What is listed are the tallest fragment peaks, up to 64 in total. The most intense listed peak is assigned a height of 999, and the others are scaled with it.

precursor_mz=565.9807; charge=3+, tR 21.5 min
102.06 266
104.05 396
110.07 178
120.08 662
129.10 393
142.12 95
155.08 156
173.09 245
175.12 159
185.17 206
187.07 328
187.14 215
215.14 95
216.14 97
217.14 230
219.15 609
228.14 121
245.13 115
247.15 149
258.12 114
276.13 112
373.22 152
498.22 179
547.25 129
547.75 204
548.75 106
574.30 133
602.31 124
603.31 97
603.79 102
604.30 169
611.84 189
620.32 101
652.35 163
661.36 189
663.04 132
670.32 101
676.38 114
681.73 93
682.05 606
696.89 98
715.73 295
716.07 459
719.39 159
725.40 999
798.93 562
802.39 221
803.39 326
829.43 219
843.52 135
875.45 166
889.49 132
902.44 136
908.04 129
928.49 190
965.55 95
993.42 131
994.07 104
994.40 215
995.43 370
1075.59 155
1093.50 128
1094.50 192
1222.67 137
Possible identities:
  VFGAVFSVKN[+0.9840]KSFHK (0.90)
Mods: deamidation on N10
Formula: C81H122N20O20
Monoisotopic mass: 1694.9144 Da
Explained intensity: 34%
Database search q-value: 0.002
Measured neutral mass: 1694.920 Da
Peak labels:
725.40 → y13++
120.08 → imm F
219.15 → a2
798.93 → y14++
129.10 → y1-H2O
661.36 → y11++
611.84 → y10++
110.07 → imm H
1075.59 → y9
247.15 → b2
1222.67 → y10
889.49 → y7
228.14 → internal GAV
276.13 → internal FGA
696.89 → y12++

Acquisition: The sample was prepared from Desulfofundulus sp. TPOSR. The proteins were cleaved with trypsin. Setup: Orbitrap Exploris 480, HCD.